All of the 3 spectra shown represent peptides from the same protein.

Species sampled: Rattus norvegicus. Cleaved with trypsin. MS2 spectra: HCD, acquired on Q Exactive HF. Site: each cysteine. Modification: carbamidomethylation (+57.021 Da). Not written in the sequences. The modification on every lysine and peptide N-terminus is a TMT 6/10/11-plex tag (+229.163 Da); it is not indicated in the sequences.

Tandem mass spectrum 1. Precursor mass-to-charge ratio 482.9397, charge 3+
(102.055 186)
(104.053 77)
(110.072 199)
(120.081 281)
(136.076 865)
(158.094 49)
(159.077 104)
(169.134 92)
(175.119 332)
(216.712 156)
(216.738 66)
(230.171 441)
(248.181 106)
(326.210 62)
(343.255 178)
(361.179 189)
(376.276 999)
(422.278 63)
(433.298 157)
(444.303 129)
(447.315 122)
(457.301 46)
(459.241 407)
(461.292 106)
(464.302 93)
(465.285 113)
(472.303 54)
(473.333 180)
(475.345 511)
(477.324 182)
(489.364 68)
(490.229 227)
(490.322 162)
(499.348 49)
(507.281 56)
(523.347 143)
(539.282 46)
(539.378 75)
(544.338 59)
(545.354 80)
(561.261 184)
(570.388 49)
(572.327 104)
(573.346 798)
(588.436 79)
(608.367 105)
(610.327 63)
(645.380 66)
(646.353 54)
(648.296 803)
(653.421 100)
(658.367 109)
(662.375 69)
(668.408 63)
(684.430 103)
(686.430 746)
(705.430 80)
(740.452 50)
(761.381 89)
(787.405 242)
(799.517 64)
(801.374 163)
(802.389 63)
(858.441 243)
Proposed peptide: TLELISAEGER
Probability: 0.98
Fragment matches:
  175.119 y(1)
  361.179 y(3)
  490.229 y(4)
  561.261 y(5)
  648.296 y(6)
  761.381 y(7)
  444.303 b(2)
  573.346 b(3)
  686.430 b(4)
  799.517 b(5)
  158.094 y(1)-NH3
  545.354 a(3)
  102.055 imm(E)
  230.171 intact tag

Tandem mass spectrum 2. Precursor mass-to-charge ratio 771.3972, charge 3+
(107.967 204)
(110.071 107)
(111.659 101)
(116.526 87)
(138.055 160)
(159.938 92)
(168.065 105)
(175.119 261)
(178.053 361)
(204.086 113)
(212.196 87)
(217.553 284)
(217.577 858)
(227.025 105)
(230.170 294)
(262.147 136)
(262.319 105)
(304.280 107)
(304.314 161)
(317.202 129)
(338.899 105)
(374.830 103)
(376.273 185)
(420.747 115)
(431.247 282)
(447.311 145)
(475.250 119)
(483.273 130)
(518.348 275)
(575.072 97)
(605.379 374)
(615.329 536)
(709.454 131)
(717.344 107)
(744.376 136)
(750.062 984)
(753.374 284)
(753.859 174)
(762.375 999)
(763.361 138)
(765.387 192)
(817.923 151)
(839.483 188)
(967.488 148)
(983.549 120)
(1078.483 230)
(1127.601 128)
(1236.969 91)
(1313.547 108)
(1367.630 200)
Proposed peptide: SNPSPPSAAM(+15.99)GSSGPHSAAK
Probability: 0.99
Fragment matches:
  376.273 y(1)
  447.311 y(2)
  518.348 y(3)
  605.379 y(4)
  839.483 y(6)
  983.549 y(8)
  1127.601 y(10)
  317.202 b(1)
  431.247 b(2)
  615.329 b(4)
  967.488 b(8)
  483.273 y(8)-H2O^2
  750.062 precursor-CH4SO^3
  765.387 precursor-H2O^3
  110.071 imm(H)
  230.170 intact tag

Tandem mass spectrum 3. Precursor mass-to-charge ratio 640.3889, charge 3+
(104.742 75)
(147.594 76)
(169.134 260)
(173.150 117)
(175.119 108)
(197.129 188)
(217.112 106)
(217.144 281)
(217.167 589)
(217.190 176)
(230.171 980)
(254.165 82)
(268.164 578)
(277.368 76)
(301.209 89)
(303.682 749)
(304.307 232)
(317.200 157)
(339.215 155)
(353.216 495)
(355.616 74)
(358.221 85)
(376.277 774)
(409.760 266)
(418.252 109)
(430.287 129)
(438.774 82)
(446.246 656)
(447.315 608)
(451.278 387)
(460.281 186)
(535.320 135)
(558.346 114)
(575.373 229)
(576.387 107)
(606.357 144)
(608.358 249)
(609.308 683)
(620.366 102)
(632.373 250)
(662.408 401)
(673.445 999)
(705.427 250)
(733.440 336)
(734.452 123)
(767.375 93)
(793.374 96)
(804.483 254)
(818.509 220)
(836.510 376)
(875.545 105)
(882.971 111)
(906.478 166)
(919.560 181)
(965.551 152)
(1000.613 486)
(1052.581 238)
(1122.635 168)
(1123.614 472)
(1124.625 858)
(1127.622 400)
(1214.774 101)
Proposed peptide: APHAVLTPVAASQAK
Probability: 0.99
Fragment matches:
  376.277 y(1)
  447.315 y(2)
  575.373 y(3)
  662.408 y(4)
  733.440 y(5)
  804.483 y(6)
  1000.613 y(8)
  301.209 b(1)
  535.320 b(3)
  268.164 b(3)^2
  606.357 b(4)
  303.682 b(4)^2
  705.427 b(5)
  353.216 b(5)^2
  818.509 b(6)
  409.760 b(6)^2
  919.560 b(7)
  460.281 b(7)^2
  558.346 b(9)^2
  430.287 y(2)-NH3
  358.221 y(5)-H2O^2
  451.278 b(7)-H2O^2
  620.366 b(11)-H2O^2
  169.134 internal PV-CO
  197.129 internal PV
  230.171 intact tag

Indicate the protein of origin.
Nucleoporin 214 (Nup214, D4ACK1).